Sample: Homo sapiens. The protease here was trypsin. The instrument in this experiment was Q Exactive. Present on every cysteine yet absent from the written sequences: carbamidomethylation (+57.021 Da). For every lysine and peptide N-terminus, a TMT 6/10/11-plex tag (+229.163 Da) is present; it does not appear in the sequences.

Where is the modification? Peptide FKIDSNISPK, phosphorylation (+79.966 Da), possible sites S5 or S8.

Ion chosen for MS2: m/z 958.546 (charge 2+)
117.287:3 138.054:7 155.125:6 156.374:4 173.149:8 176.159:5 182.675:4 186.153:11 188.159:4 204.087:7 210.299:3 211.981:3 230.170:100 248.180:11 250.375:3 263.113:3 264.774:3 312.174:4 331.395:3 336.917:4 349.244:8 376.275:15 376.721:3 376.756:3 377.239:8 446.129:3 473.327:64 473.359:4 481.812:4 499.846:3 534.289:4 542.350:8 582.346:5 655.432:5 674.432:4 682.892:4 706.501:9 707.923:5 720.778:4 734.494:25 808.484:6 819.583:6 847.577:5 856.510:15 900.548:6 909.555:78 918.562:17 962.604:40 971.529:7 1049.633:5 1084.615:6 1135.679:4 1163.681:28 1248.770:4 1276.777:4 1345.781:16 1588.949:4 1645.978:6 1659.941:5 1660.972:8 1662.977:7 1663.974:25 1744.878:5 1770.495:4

The modification is assigned to S8: FKIDSNIS(+79.97)PK. The signal assigned to b6 2+ at 582.346, b5 at 1049.633 and b6 at 1163.681 is compatible with S8 and not with S5.

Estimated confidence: 99%
Labelled peaks: cleaved tag 230.170, a1 349.244, y1 376.275, b1 377.239, y2 473.327, y3-H3PO4 542.350, b6 2+ 582.346, y4-H3PO4 655.432, a2 706.501, b2 734.494, a3 819.583, b3 847.577, y6-H3PO4 856.510, prec-H3PO4 2+ 909.555, b4 962.604, y7-H3PO4 971.529, b5 1049.633, y8-H3PO4 1084.615, a6 1135.679, b6 1163.681, a7 1248.770, b7 1276.777, b8-H3PO4 1345.781